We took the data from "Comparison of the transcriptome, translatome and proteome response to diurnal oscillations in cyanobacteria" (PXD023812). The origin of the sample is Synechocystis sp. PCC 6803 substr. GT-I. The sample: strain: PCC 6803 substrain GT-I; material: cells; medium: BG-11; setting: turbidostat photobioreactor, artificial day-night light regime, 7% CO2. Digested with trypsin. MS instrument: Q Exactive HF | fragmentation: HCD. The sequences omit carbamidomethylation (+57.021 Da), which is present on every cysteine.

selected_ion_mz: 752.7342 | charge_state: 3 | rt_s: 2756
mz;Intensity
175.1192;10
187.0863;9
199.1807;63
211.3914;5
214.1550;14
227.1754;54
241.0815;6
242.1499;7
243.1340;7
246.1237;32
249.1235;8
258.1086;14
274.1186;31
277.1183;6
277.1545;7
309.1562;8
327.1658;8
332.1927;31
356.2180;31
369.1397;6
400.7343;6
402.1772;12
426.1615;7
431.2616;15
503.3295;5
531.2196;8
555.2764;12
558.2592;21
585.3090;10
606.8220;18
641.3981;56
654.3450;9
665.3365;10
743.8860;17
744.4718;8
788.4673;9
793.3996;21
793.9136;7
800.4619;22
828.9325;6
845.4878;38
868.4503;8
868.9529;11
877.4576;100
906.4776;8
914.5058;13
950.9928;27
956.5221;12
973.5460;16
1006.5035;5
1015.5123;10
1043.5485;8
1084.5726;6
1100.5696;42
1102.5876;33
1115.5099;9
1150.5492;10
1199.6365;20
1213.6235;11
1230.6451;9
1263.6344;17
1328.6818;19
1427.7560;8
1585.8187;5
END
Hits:
- LLEFPAGTVEVGENPAETVKR (confidence 99%)
Elemental formula: C100H162N26O33
Error: +0.4 ppm
Backbone bonds with an ion: 14 of 20
Source protein: Sll1054 protein (sll1054, P72646)
Residues: 79-99
Organism: Synechocystis sp.
Order not fixed by the main ion series: G7-T8, P15-E17, T18-K20
Identified fragments: 877.4576 (y17++), 199.1807 (a2+), 227.1754 (b2+), 1100.5696 (y10+), 356.2180 (b3+), 950.9928 (y18++), 800.4619 (y7+), 1199.6365 (y11+), 1328.6818 (y12+), 914.5058 (y8+), 555.2764 (internal PAGTVE), 868.9529 (y17-H2O++ M+1), 175.1192 (y1+), 1015.5123 (y19++), 249.1235 (internal EF-CO), 1043.5485 (y9+), 868.4503 (y17-H2O++), 327.1658 (internal PAGT), 1427.7560 (y13+), 243.1340 (internal LE), 828.9325 (y16++), 400.7343 (y7++), 277.1183 (internal EF), 1006.5035 (y19-H2O++), 503.3295 (y4+), 1585.8187 (y15+)